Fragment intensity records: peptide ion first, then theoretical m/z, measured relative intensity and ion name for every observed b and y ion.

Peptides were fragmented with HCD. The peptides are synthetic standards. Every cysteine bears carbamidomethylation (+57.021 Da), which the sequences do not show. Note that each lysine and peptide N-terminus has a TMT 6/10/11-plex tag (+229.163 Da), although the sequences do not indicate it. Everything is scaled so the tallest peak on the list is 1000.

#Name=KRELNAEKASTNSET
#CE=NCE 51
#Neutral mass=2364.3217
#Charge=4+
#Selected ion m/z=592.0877
# m/z (Th)	rel. int.	assignment
120.066	1000	y1
650.393	340	b7^2+
550.353	270	b5^2+
553.017	220	b8^3+
433.931	180	b7^3+
367.238	100	b5^3+
436.790	100	b3^2+
576.696	100	b9^3+
605.707	100	b10^3+
677.404	100	b12^3+
372.268	80	b2^2+
390.917	80	b6^3+
585.872	80	b6^2+
493.332	70	b4^2+
1299.779	70	b7
587.428	50	b1
248.515	30	b2^3+
291.529	30	b3^3+
294.218	30	b1^2+
639.389	30	b11^3+
706.414	20	b13^3+
329.223	10	b4^3+
END

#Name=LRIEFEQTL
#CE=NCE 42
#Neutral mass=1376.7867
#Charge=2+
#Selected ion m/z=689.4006
# m/z (Th)	rel. int.	assignment
509.300	1000	b6^2+
371.245	800	b4^2+
573.329	520	b7^2+
1017.593	430	b6
132.102	400	y1
233.150	340	y2
741.482	320	b4
343.254	220	b1
444.779	190	b5^2+
499.355	170	b2
888.550	150	b5
1145.652	90	b7
623.853	60	b8^2+
612.439	40	b3
END

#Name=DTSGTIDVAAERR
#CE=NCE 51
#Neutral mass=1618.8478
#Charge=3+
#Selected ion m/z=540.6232
# m/z (Th)	rel. int.	assignment
175.119	1000	y1
590.298	310	b4
345.197	270	b1
446.245	210	b2
691.346	170	b5
533.277	150	b3
166.114	140	y2^2+
351.206	100	y6^2+
919.457	70	b7
602.337	50	y5
301.672	40	y5^2+
331.220	40	y2
701.405	30	y6
266.154	20	y4^2+
END

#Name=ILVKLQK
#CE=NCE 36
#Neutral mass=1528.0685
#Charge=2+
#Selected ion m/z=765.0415
# m/z (Th)	rel. int.	assignment
1186.829	1000	y6
343.254	900	b1
376.276	750	y1
456.338	750	b2
617.418	670	y3
974.676	670	y4
504.334	470	y2
912.665	470	b4
1073.745	460	y5
593.918	430	y6^2+
555.407	350	b3
1025.749	320	b5
577.407	140	b6^2+
487.842	130	y4^2+
537.376	110	y5^2+
513.378	100	b5^2+
END

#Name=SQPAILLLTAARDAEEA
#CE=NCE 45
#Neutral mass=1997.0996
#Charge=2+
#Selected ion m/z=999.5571
# m/z (Th)	rel. int.	assignment
317.202	1000	b1
445.261	730	b2
613.351	500	b4
726.435	450	b5
839.519	330	b6
952.603	120	b7
542.314	110	b3
1553.853	80	y15
832.380	70	y8
933.427	70	y9
1272.679	70	y12
761.342	60	y7
1046.511	60	y10
1159.595	60	y11
690.305	50	y6
1065.687	30	b8
1385.763	30	y13
END

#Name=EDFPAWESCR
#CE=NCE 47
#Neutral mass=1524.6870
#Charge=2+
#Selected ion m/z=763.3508
# m/z (Th)	rel. int.	assignment
474.240	1000	b2
175.119	310	y1
621.308	300	b3
359.213	260	b1
422.182	180	y3
718.361	130	b4
789.398	120	b5
335.150	70	y2
905.393	50	y7
1052.462	40	y8
551.224	30	y4
737.304	20	y5
808.341	20	y6
END

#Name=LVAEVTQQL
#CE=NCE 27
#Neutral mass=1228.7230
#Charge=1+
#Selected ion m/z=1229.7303
# m/z (Th)	rel. int.	assignment
741.471	1000	b5
642.402	700	b4
1098.636	680	b8
842.518	540	b6
970.577	530	b7
442.323	330	b2
513.360	250	b3
343.254	150	b1
260.160	30	y2
489.267	30	y4
388.219	20	y3
588.335	20	y5
788.415	20	y7
887.483	20	y8
END

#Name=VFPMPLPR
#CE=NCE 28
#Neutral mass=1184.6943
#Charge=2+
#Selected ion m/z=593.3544
# m/z (Th)	rel. int.	assignment
329.239	1000	b1
857.470	680	y7
476.307	650	b2
710.402	610	y6
914.537	400	b6
704.400	310	b4
175.119	170	y1
272.172	150	y2
482.309	120	y4
613.349	40	y5
1011.590	40	b7
END

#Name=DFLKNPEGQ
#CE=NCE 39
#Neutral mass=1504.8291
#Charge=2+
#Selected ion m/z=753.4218
# m/z (Th)	rel. int.	assignment
345.197	1000	b1
492.266	530	b2
538.829	500	b5^2+
605.350	300	b3
481.807	260	b4^2+
430.193	200	y4
651.877	190	b7^2+
147.076	110	y1
204.098	100	y2
587.355	70	b6^2+
680.387	70	b8^2+
901.494	70	y6
1076.651	50	b5
1161.646	40	y8
544.236	30	y5
962.608	30	b4
333.140	20	y3
1014.578	20	y7
END

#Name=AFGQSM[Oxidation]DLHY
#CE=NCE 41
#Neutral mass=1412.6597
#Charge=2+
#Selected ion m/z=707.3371
# m/z (Th)	rel. int.	assignment
633.356	1000	b4
319.140	850	y2
505.297	650	b3
301.207	625	b1
448.276	625	b2
720.388	525	b5
982.450	325	b7
432.224	50	y3
182.081	25	y1
547.251	25	y4
867.423	25	b6
END

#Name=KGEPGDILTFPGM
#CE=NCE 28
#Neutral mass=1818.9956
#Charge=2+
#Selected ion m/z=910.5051
# m/z (Th)	rel. int.	assignment
758.942	1000	b10^2+
685.408	710	b9^2+
304.133	700	y3
634.884	270	b8^2+
521.800	210	b6^2+
1516.878	210	b10
451.201	170	y4
773.492	130	b3
835.980	130	b12^2+
578.342	120	b7^2+
1042.593	110	b6
1268.761	110	b8
1369.809	70	b9
807.469	60	b11^2+
1155.677	50	b7
END

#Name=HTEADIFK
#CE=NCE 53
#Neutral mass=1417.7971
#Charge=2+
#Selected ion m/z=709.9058
# m/z (Th)	rel. int.	assignment
367.229	1000	b1
376.276	610	y1
523.344	340	y2
783.383	310	b5
468.277	290	b2
597.319	250	b3
636.428	130	y3
668.357	110	b4
END

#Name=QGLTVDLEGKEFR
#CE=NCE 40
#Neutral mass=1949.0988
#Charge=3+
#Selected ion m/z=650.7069
# m/z (Th)	rel. int.	assignment
554.322	1000	y7^2+
322.187	980	y2
843.477	960	b6
175.119	700	y1
629.382	660	b4
528.334	630	b3
358.229	580	b1
415.250	540	b2
433.258	410	y5^2+
865.509	220	y5
1107.636	200	y7
1222.663	170	y8
728.450	150	b5
796.946	150	y12^2+
120.081	140	imm(F)
888.501	140	b12^2+
994.552	120	y6
1422.779	120	y10
814.967	90	b11^2+
956.561	90	b7
1321.731	90	y9
711.893	80	y10^2+
750.445	80	b10^2+
1085.604	80	b8
451.230	70	y3
1592.885	70	y12
497.780	60	y6^2+
661.369	60	y9^2+
611.835	50	y8^2+
1142.625	50	b9
768.435	40	y11^2+
404.748	20	y4^2+
808.488	20	y4
1535.863	20	y11
END

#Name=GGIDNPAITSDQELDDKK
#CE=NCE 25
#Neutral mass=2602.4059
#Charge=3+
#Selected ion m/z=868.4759
# m/z (Th)	rel. int.	assignment
367.270	1000	y2^2+
667.390	545	y7^2+
1016.552	545	y14^2+
424.784	515	y3^2+
572.324	455	b4
1270.648	212	b11
686.367	182	b5
959.530	182	y13^2+
818.943	151	y10^2+
854.457	151	b7
967.541	151	b8
538.839	121	y5^2+
1870.887	121	b16
376.276	91	y1
1114.576	91	b17^2+
1755.860	91	b15
457.297	61	b3
733.534	61	y2
768.419	61	y9^2+
848.561	61	y3
875.485	61	y11^2+
963.588	61	y4
1074.065	61	y15^2+
1636.879	61	y10
482.297	30	y4^2+
603.361	30	y6^2+
724.904	30	y8^2+
911.004	30	y12^2+
1068.589	30	b9
1076.672	30	y5
1205.714	30	y6
1527.749	30	b13
END